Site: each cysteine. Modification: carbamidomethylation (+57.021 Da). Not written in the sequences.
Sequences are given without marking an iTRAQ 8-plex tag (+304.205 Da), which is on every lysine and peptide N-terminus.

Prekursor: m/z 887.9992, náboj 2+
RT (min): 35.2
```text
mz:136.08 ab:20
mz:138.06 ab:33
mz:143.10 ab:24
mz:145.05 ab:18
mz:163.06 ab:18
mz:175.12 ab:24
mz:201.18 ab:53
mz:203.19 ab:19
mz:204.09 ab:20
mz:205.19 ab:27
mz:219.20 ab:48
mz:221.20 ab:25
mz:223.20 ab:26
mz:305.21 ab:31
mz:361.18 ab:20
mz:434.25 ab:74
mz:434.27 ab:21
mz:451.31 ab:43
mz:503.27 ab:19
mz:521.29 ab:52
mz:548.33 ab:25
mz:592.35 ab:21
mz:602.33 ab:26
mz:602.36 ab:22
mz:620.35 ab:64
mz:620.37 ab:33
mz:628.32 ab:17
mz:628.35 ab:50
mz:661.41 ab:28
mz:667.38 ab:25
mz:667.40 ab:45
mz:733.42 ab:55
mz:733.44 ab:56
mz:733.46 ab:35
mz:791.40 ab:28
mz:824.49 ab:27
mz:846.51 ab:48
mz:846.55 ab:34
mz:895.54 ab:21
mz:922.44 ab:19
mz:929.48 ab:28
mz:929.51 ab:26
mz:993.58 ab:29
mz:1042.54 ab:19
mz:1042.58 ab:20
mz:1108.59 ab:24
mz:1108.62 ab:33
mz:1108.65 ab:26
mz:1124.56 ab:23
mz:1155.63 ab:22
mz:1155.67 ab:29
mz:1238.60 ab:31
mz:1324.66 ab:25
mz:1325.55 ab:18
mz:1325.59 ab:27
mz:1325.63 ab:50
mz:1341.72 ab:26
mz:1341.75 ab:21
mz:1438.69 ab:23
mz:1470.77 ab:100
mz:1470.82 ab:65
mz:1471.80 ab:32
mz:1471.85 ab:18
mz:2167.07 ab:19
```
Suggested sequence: ESVLLFDSEK - confident
Elemental formula: C66[13C]14H131N17[15N]2O25; Share of listed intensity explained: 31%; Cleavages seen: 8 of 9; Protein's organism: Felis catus; Precursor neutral mass: 1773.984 Da; Order not shown by the fragments: S8-E9
Assignments:
434.25  b1
620.35  b3
733.44  b4
521.29  b2
846.51  b5
667.40  y3
451.31  y1
1108.62  b7
305.21  cleaved tag
993.58  b6
1155.67  y7
929.48  y5
602.33  b3-H2O
1341.75  y9
1042.58  y6
503.27  b2-H2O

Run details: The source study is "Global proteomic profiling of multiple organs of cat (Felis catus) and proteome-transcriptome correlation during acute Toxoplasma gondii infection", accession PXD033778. Taxonomy: Felis catus. Sample conditions: time: 7 days post-infection. Protease: trypsin. The instrument in this experiment was TripleTOF 5600.